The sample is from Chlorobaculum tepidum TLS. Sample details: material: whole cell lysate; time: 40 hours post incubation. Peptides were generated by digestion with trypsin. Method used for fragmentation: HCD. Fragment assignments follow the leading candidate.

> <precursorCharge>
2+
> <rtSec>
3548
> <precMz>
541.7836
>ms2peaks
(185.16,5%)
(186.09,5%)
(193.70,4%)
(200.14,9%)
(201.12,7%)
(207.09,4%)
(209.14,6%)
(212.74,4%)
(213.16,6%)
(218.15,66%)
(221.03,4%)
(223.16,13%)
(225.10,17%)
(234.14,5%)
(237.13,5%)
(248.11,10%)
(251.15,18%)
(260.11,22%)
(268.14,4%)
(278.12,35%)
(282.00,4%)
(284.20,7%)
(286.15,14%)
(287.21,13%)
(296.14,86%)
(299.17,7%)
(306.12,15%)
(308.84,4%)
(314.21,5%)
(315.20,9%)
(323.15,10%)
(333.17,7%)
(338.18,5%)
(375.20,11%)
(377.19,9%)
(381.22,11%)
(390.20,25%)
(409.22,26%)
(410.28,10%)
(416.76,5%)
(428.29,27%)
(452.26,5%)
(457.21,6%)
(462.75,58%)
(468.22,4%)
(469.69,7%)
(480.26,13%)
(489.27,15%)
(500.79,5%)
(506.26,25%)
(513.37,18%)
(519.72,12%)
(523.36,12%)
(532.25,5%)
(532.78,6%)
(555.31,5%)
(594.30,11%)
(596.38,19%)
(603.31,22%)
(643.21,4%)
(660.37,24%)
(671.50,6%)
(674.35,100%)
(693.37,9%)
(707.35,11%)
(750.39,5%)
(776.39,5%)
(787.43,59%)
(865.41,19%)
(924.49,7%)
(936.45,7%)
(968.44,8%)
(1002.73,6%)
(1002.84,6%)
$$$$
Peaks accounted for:
ion	m/z
int AN	186.09
y2-H2O+	200.14
y2-NH3+	201.12
int SH-H2O	207.09
y2+	218.15
int HL-CO	223.16
int SH	225.10
int HL	251.15
a3+	268.14
b3-H2O+	278.12
b3+	296.14
int LAN	299.17
y3+	333.17
b7-H2O++	338.18
a4+	381.22
y4+	390.20
b4+	409.22
a5+	452.26
y9++	462.75
b5+	480.26
y5+	489.27
y10++	506.26
b6+	594.30
y6+	603.31
y7+	674.35
b7+	693.37
b8+	750.39
y8+	787.43
b9+	865.41
y9+	924.49
b10+	936.45
Ranking:
#1 ASHLANVGDAK, probability 0.99
PTMs: none
Chemical formula: C45H75N15O16
Monoisotopic mass: 1081.5516 Da
Bonds covered: 10 of 10
Species: Chlorobaculum tepidum
Cleavage: one end was not made by the enzyme